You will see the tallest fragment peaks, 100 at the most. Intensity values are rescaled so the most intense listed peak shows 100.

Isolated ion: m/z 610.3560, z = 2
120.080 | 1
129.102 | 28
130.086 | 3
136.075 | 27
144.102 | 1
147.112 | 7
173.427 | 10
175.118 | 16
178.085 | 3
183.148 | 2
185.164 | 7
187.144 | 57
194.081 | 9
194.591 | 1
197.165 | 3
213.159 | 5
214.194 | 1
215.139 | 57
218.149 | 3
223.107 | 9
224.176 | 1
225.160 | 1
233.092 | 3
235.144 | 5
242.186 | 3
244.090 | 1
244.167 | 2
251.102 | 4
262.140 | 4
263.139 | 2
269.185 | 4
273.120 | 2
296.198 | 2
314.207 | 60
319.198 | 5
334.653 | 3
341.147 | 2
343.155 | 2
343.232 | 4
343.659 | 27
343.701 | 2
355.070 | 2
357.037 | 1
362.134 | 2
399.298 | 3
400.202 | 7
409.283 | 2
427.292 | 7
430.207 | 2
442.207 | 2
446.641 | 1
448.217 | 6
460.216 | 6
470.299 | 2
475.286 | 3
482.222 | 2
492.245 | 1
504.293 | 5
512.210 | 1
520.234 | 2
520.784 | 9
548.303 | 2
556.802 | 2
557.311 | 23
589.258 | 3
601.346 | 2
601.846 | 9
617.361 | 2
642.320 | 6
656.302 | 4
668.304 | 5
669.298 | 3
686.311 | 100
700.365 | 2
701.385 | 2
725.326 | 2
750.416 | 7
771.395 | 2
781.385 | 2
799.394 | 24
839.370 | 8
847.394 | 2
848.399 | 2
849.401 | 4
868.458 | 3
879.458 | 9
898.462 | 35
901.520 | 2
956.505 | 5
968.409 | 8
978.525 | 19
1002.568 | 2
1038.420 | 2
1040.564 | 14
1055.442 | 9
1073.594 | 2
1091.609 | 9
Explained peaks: 147.112 -> y1, 218.149 -> y2, 319.198 -> y3, 475.286 -> y5, 750.416 -> y7, 879.458 -> y8, 978.525 -> y9, 1091.609 -> y10, 242.186 -> b2, 470.299 -> b4, 617.361 -> b5, 901.520 -> b8, 1002.568 -> b9, 1073.594 -> b10, 129.102 -> y1-H2O, 130.086 -> y1-NH3, 224.176 -> b2-H2O, 225.160 -> b2-NH3, 214.194 -> a2, 601.346 -> prec-H2O²⁺, 601.846 -> prec-NH3²⁺, 120.080 -> Imm-F
Possible sequences: {"KLVEFQGVTAK": "fairly confident"}
Theoretical neutral mass: 1218.6972 Da
Mass error: +0.2 ppm
Intensity explained: 15%
Backbone bonds with an ion: 9 of 10
Source protein: ABC transporter, substrate-binding protein, family 3 (CLOSTASPAR_00467, C0CU18)
Taxon: [Clostridium] asparagiforme
Precursor neutral mass: 1218.697 Da
Order not fixed by the main ion series: G7-V8

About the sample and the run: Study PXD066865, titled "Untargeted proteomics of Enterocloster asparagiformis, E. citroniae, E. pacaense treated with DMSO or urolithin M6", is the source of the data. Study of urolithin metabolism by gut Enterocloster species. Cultures of E. asparagiformis, E. citroniae and E. pacaense were treated with urolithin M6 or DMSO vehicle, and untargeted proteomics was used to find proteins induced by the urolithin, leading to a 10-hydroxy urolithin dehydroxylase operon (uxd). Recorded for this sample: material: cell lysate; treatment: vehicle (DMSO); time: 4 h. Peptides were produced with trypsin as the protease. For these measurements the instrument was Orbitrap Fusion.